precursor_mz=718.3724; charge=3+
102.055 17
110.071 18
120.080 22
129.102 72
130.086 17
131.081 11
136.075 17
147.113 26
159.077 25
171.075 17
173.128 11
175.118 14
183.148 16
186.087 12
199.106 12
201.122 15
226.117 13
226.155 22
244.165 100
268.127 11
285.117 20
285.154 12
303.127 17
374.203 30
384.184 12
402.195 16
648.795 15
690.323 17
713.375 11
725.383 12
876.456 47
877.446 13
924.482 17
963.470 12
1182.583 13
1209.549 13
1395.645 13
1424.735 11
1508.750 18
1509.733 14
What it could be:
1. TGSGVPTEPKELEENEVIPK (high)
Modifications: none | Chemical formula: C93H153N23O35 | Calculated mass: 2152.0899 Da | Precursor mass error: +2.5 ppm
Assigned peaks:
102.055 17 immonium E
110.071 18 n/a
120.080 22 n/a
129.102 72 y1-H2O
130.086 17 y1-NH3
131.081 11 a2
136.075 17 n/a
147.113 26 y1
159.077 25 b2
171.075 17 n/a
173.128 11 n/a
175.118 14 n/a
183.148 16 n/a
186.087 12 n/a
199.106 12 n/a
201.122 15 n/a
226.117 13 n/a
226.155 22 y2-H2O
244.165 100 y2
268.127 11 n/a
285.117 20 b4-H2O
285.154 12 n/a
303.127 17 b4
374.203 30 a5
384.184 12 b5-H2O
402.195 16 b5
648.795 15 n/a
690.323 17 n/a
713.375 11 n/a
725.383 12 n/a
876.456 47 y15++
877.446 13 n/a
924.482 17 n/a
963.470 12 n/a
1182.583 13 y10-NH3
1209.549 13 n/a
1395.645 13 n/a
1424.735 11 y12
1508.750 18 n/a
1509.733 14 n/a

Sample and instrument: Digestion of the proteins employed trypsin. Mass spectrometer: Orbitrap Exploris 480.